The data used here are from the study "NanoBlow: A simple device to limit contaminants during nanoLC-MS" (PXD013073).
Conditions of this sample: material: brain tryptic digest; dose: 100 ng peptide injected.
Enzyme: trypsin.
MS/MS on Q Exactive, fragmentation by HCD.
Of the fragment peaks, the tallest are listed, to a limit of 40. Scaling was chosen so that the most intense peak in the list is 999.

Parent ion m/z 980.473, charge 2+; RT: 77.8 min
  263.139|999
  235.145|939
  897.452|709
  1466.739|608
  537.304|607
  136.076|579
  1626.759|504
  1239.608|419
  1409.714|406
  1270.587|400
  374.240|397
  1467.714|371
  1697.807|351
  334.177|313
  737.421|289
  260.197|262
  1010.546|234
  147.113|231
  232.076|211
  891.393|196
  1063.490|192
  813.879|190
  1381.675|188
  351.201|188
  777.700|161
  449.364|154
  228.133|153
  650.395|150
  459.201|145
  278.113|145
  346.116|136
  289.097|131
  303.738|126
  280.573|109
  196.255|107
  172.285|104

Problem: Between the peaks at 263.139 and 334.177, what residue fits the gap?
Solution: Gap 71.038: alanine (A), residue mass 71.037.

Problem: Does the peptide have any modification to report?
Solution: Yes, it carries carbamidomethylation on C4 and carbamidomethylation on C11.

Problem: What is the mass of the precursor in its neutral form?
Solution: It comes to 1958.931 Da, via (m/z − 1.00728) × 2.

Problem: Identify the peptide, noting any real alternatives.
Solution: YVAC[Carbamidomethyl]GGLDNIC[Carbamidomethyl]SIYNLK, confident

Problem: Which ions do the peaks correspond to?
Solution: [(136.076, "Imm-Y"), (147.113, "y1"), (228.133, "int(NI)"), (232.076, "int(AC[Carbamidomethyl])"), (235.145, "a2"), (260.197, "y2"), (263.139, "b2"), (278.113, "int(YN)"), (289.097, "int(AC[Carbamidomethyl]G)"), (334.177, "b3"), (346.116, "int(AC[Carbamidomethyl]GG)"), (374.240, "y3"), (537.304, "y4"), (650.395, "y5"), (737.421, "y6"), (813.879, "y14(2+)"), (897.452, "y7"), (1010.546, "y8"), (1063.490, "b10"), (1239.608, "y10"), (1409.714, "y12"), (1466.739, "y13"), (1626.759, "y14"), (1697.807, "y15")]

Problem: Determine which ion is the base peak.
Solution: m/z 263.139 = b2; the first 2 residues (YV), charge 1+.

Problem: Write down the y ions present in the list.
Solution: y1, y2, y3, y4, y5, y6, y7, y8, y10, y12, y13, y14 and y15.

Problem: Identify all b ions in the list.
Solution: b2, b3 and b10.